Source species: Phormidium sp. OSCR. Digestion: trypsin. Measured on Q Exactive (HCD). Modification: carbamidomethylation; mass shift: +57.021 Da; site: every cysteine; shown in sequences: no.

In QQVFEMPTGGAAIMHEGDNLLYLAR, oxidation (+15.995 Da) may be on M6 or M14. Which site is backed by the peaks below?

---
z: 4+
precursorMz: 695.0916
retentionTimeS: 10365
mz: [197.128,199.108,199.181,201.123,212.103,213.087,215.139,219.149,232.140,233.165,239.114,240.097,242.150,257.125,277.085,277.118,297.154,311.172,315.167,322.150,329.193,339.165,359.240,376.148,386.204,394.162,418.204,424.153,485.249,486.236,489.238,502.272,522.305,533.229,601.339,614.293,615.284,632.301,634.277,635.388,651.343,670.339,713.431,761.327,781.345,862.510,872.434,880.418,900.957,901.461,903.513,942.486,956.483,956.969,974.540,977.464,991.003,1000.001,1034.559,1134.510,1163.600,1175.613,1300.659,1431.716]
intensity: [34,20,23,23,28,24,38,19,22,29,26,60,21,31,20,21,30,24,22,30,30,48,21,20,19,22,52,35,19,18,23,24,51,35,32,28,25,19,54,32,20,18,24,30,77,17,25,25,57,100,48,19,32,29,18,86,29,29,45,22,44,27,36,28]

QQVFEM[+15.9949]PTGGAAIMHEGDNLLYLAR, with M6 as the site. The fragment evidence, y17++ at 900.957, y19++ at 1000.001 and y12+ at 1431.716, agrees with M6 but not with M14.

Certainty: high, 99%
Identified fragments: y3+ = 359.24 | y4+ = 522.31 | y5+ = 635.39 | y7+ = 862.51 | y9+ = 1034.56 | y10+ = 1163.60 | y11+ = 1300.66 | y12+ = 1431.72 | y16++ = 872.43 | y17++ = 900.96 | y19++ = 1000.00 | b2+ = 257.13 | b5+ = 632.30 | y18-H2O++ = 942.49 | y19-H2O++ = 991.00 | b2-H2O+ = 239.11 | b2-NH3+ = 240.10 | b3-NH3+ = 339.17 | b4-H2O+ = 485.25 | b4-NH3+ = 486.24 | b5-H2O+ = 614.29 | b5-NH3+ = 615.28 | b6-H2O+ = 761.33 | internal FEM[+15.9949] = 424.15 | y17++ isotope = 901.46